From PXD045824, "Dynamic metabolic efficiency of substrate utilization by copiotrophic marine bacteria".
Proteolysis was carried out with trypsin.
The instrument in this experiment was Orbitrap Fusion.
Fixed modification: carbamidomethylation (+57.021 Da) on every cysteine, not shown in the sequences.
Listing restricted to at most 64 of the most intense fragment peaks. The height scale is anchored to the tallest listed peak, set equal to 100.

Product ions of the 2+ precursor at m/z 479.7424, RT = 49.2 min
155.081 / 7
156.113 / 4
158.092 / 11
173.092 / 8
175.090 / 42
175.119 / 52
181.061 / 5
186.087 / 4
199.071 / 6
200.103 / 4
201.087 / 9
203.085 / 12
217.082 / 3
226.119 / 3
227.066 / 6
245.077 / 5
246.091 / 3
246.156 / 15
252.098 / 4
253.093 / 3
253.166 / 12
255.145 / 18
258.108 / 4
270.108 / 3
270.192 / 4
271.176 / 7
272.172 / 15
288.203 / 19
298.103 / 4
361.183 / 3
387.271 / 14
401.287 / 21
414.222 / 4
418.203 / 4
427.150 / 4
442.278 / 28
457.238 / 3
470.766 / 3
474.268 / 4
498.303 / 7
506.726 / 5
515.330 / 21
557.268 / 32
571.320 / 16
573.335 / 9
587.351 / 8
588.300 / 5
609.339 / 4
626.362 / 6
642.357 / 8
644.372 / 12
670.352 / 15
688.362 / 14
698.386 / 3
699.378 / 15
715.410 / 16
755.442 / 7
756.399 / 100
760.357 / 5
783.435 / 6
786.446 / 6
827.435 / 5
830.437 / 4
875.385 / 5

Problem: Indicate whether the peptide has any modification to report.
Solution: None.

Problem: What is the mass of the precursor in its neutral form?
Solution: It is 957.470 Da, since (m/z − 1.00728) × 2 gives that value.

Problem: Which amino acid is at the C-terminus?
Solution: R (arginine).

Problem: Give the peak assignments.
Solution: 175.119 is y1, 272.172 is y2, 442.278 is y4, 571.320 is y5, 642.357 is y6, 699.378 is y7, 756.399 is y8, 203.085 is b2, 158.092 is y1-NH3, 255.145 is y2-NH3, 175.090 is a2, 173.092 is int. AE-CO, 186.087 is int. GGA, 201.087 is int. AE, 246.091 is int. MGG, 258.108 is int. GAE

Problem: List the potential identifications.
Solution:
* AMGGAEGLPR | 98%
Likely also present: LRDGDLLR/2 at m/z 479.28, with 270.192 is b2, 288.203 is y2, 401.287 is y3, 557.268 is b5, 573.335 is y5, 670.352 is b6, 688.362 is y6, 783.435 is b7